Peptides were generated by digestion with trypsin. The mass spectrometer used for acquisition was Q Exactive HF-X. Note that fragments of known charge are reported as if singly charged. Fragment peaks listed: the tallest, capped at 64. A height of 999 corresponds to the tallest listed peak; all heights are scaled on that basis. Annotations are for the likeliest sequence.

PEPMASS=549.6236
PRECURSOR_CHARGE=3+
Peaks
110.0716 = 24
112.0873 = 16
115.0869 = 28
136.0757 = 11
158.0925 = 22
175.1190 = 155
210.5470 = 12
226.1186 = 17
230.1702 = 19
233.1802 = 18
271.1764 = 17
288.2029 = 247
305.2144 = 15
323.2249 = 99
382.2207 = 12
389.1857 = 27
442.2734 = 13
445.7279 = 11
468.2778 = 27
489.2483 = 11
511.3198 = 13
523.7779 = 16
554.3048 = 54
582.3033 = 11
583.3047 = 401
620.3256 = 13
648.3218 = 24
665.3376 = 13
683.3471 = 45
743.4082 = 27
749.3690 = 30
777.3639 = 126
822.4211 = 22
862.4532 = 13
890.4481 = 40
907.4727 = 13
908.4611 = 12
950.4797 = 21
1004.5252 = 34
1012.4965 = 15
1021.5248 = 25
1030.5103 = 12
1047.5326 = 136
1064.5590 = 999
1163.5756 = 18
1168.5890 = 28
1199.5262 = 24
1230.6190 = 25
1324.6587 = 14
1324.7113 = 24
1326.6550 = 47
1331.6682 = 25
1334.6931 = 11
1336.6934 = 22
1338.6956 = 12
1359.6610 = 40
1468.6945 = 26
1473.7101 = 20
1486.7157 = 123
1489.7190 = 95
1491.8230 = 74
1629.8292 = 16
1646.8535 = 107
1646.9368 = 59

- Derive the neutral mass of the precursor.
  1645.849 Da, obtained as 3 × (m/z − 1.00728).

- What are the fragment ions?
  y8 1064.5590 | b2 583.3047 | y2 288.2029 | y1 175.1190 | y8-17 1047.5326 | int. PQREHE 777.3639 | prec 1646.8535 | y4 554.3048 | y5 683.3471 | b8 1359.6610 | b1 468.2778 | b7 1230.6190 | a8 1331.6682 | Imm-H 110.0716 | int. PQREH 648.3218 | y1-17 158.0925 | y6-17 822.4211 | y7-17 950.4797 | int. PQ 226.1186 | y2-17 271.1764 | Imm-R-17 112.0873 | y8-18^2+ 523.7779 | intact tag 305.2144 | y5-18 665.3376 | int. PQR 382.2207 | Imm-Y 136.0757

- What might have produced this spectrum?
  1. (+304.21)-YDPQREHELR (prob. 99%)

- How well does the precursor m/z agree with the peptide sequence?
  Theoretical m/z = 549.6238, thus error = -0.4 ppm.

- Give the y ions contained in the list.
  y1, y2, y4, y5 and y8.